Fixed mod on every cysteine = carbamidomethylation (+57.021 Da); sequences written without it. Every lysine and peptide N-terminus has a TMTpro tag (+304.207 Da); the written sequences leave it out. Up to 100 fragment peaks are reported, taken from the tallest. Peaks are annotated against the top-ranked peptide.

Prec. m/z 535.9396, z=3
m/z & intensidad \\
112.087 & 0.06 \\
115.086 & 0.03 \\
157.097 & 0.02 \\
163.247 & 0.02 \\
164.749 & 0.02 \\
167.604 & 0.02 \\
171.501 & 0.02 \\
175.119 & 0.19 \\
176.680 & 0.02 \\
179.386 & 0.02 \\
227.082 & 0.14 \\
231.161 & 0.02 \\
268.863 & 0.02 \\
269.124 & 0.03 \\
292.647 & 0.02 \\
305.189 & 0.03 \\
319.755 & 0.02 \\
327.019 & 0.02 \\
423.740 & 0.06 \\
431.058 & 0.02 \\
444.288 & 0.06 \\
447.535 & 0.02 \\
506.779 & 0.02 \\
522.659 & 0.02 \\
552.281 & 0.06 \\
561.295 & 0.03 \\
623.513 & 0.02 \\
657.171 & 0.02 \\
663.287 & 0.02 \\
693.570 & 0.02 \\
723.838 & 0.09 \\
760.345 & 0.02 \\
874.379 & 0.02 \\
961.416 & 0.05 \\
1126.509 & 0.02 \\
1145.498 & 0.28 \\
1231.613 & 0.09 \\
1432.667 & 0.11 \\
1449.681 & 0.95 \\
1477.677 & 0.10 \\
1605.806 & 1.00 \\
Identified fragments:
112.087 imm. R-NH3
175.119 y1
231.161 b1^2
423.740 b6^2
552.281 b8^2
663.287 y5
760.345 y6
874.379 y8
961.416 y9
1145.498 y11
1231.613 b9
1605.806 prec
Possible peptides: {"RPSSGGPCQAER": 0.99}
Precursor mass error: -2.7 ppm; Matched intensity: 50%; Cleavages seen: 8 of 11; Protein: Neurexin-2 (Nrxn2, Q63374); Position in protein: 1473-1484; Observed mass: 1604.797 Da; Residues whose order the peaks leave open: P2-S3, A10-E11

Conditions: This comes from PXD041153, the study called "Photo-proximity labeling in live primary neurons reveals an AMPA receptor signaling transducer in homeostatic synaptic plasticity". Sample: Rattus norvegicus. Sample conditions: material: primary neurons. enzyme=trypsin. Instrument used: Orbitrap Exploris 480. Fragment m/z values are singly charged equivalents where a charge could be assigned, and as recorded otherwise.